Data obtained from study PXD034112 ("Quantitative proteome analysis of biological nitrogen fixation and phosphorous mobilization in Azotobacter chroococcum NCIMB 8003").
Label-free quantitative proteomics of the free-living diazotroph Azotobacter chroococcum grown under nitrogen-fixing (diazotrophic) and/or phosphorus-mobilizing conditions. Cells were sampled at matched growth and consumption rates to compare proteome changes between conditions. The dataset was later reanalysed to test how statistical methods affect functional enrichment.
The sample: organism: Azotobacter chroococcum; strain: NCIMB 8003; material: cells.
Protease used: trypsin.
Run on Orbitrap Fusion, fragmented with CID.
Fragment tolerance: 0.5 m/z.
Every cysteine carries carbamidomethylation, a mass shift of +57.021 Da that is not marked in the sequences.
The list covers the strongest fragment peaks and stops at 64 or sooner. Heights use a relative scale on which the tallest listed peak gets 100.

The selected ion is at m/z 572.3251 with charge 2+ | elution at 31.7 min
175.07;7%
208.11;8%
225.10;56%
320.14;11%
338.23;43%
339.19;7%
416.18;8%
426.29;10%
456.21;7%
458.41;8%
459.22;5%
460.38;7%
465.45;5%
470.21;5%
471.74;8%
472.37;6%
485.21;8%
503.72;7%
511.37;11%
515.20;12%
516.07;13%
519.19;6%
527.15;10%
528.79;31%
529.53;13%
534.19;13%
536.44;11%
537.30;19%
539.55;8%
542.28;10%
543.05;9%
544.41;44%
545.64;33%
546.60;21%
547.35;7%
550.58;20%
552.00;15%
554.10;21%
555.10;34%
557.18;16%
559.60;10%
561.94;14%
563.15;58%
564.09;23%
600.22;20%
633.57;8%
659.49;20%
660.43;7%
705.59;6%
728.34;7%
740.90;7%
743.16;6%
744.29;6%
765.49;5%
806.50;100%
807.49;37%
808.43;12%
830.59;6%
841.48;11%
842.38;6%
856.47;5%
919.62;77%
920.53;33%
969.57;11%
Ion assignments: 175.07 [y1]; 544.41 [y4]; 659.49 [y5]; 806.50 [y6]; 919.62 [y7]; 460.38 [y7++]; 528.79 [y8++]; 225.10 [b2]; 338.23 [b3]; 485.21 [b4]; 600.22 [b5]; 728.34 [b6]; 841.48 [b7]; 969.57 [b8]; 320.14 [b3-H2O]; 563.15 [parent-H2O++]; 660.43 [y5 iso1]; 807.49 [y6 iso1]; 842.38 [b7 iso1]; 920.53 [y7 iso1]
Candidates:
1. SHIFDQLKR: 99%
Modified residues: none | Precursor error: +14.0 ppm | Share of listed intensity explained: 55% | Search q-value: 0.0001 | Order not shown by the fragments: none